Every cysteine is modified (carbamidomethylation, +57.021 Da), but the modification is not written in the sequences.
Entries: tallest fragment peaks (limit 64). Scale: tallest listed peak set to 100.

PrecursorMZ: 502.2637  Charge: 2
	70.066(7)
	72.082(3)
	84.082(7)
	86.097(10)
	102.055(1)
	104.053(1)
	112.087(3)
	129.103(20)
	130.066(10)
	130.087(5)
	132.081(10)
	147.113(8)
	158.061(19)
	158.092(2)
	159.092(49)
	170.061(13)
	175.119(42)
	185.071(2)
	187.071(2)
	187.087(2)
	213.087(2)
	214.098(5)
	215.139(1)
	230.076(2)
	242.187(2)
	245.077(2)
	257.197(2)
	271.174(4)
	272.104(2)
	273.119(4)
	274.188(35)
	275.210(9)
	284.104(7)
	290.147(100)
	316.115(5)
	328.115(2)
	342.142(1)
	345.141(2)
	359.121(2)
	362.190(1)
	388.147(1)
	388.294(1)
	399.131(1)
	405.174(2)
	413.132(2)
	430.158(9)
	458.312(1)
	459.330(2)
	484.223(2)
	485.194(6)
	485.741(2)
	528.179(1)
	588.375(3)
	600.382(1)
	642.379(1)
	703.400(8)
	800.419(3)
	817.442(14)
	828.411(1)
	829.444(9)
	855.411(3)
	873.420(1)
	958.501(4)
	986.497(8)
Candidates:
#1 WNDEAIKK (very high, 99%)
Mods: none
Monoisotopic mass: 1002.5134 Da
Explained intensity: 34%
Bonds covered: 7 of 7
Species: Streptomyces rimosus
Observed mass: 1002.513 Da
Order not fixed by the main ion series: none
Fragment assignments: immonium K-NH3 at 84.08, immonium L/I at 86.10, immonium E at 102.06, y1-H2O at 129.10, y1-NH3 at 130.09, y1 at 147.11, immonium W at 159.09, y2-H2O at 257.20, y2 at 275.21, b2-NH3 at 284.10, internal DEA at 316.12, internal NDE at 359.12, y3 at 388.29, b3-NH3 at 399.13, internal NDEA at 430.16, y4 at 459.33, b4-NH3 at 528.18, y5 at 588.38, y6 at 703.40, y7-NH3 at 800.42, y7 at 817.44

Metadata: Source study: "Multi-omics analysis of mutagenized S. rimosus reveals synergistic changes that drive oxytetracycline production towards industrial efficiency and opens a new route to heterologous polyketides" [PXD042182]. Biological source: Streptomyces rimosus subsp. rimosus. Sample conditions: material: cells. Proteins were digested with trypsin. The experiment used Q Exactive HF as its mass spectrometer. These are deconvoluted peaks, so an ion of higher charge, the precursor included, can appear at its 1+ m/z.